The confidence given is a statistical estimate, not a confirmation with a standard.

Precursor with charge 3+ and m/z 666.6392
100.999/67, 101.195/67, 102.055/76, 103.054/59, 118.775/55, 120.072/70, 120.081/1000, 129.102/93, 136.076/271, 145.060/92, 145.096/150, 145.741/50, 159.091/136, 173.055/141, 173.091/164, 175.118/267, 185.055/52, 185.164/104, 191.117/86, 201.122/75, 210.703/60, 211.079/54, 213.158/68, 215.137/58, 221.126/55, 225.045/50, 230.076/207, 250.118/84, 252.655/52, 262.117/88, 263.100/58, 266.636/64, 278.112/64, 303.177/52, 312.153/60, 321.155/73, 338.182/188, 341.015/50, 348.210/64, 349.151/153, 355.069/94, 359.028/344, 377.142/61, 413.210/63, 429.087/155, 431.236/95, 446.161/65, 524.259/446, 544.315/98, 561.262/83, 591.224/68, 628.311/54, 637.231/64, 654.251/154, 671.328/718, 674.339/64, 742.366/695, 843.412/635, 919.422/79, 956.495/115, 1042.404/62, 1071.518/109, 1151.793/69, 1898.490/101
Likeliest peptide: DGGFNYATTDLTAFWYR (99%)
Mods: none
Chemical formula: C93H124N22O28
Theoretical neutral mass: 1996.8955 Da
Cleavages seen: 12 of 16
Protein: arginine--tRNA ligase (AXG93_3459s1170, A0A176W4C6)
Order taken from the database: D1-G2, N5-Y6, A7-T9
Peak annotations:
100.999/67 unknown, 101.195/67 unknown, 102.055/76 unknown, 103.054/59 unknown, 118.775/55 unknown, 120.072/70 unknown, 120.081/1000 immonium F, 129.102/93 unknown, 136.076/271 immonium Y, 145.060/92 a2, 145.096/150 AT-CO internal, 145.741/50 unknown, 159.091/136 immonium W, 173.055/141 b2, 173.091/164 AT internal, 175.118/267 y1, 185.055/52 unknown, 185.164/104 unknown, 191.117/86 unknown, 201.122/75 unknown, 210.703/60 unknown, 211.079/54 unknown, 213.158/68 unknown, 215.137/58 LT internal, 221.126/55 unknown, 225.045/50 unknown, 230.076/207 b3, 250.118/84 NY-CO internal, 252.655/52 unknown, 262.117/88 FN internal, 263.100/58 unknown, 266.636/64 unknown, 278.112/64 NY internal, 303.177/52 unknown, 312.153/60 unknown, 321.155/73 y2-NH3, 338.182/188 y2, 341.015/50 unknown, 348.210/64 unknown, 349.151/153 a4, 355.069/94 unknown, 359.028/344 unknown, 377.142/61 b4, 413.210/63 unknown, 429.087/155 unknown, 431.236/95 unknown, 446.161/65 unknown, 524.259/446 y3, 544.315/98 unknown, 561.262/83 unknown, 591.224/68 unknown, 628.311/54 y10-H2O^2, 637.231/64 unknown, 654.251/154 b6, 671.328/718 y4, 674.339/64 unknown, 742.366/695 y5, 843.412/635 y6, 919.422/79 unknown, 956.495/115 y7, 1042.404/62 b10, 1071.518/109 y8, 1151.793/69 unknown, 1898.490/101 unknown

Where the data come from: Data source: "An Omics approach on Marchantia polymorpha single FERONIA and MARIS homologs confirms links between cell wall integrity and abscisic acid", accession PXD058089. Organism of origin: Marchantia polymorpha. Experimental condition: run type: fraction series; material: thallus with rhizoids; pooled conditions: Tak-1, Tak-2, Mpfer-1, Mpmri-1; extract: strong cation exchange fractionation; fraction: SCX fraction 7. The protease used was trypsin. Acquired on Q Exactive Plus with HCD.